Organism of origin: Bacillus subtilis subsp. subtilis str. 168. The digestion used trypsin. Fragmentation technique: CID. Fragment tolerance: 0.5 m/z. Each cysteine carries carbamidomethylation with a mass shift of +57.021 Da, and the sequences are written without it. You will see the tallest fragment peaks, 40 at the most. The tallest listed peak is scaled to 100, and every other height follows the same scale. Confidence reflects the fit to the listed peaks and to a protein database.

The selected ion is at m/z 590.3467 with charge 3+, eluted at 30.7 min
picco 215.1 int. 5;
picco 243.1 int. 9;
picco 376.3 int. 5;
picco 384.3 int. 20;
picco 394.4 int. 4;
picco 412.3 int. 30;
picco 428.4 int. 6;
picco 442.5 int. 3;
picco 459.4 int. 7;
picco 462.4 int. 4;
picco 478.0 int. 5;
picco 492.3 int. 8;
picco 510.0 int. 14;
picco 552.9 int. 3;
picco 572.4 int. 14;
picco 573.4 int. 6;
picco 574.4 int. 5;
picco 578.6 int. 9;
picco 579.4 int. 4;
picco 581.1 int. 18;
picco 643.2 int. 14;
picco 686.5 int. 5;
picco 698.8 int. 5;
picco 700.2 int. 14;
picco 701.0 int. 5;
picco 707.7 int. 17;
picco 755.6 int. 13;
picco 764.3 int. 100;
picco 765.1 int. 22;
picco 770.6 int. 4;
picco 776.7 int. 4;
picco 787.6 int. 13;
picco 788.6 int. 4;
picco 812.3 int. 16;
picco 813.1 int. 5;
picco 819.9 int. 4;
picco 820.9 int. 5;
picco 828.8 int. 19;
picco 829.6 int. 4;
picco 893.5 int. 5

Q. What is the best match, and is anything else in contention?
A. {"LELEERLVTVNRVAK": "99%"}

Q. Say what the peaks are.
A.
215.1  a2
243.1  b2
394.4  y7^2
442.5  b7^2
492.3  b8^2
510.0  y13^3
578.6  y10^2
643.2  y11^2
686.5  y6
707.7  y12^2
764.3  y13^2
776.7  b13^2
787.6  y7
788.6  y7+i
812.3  b14^2
828.8  y14^2

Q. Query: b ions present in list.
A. b2, b7, b8, b13 and b14.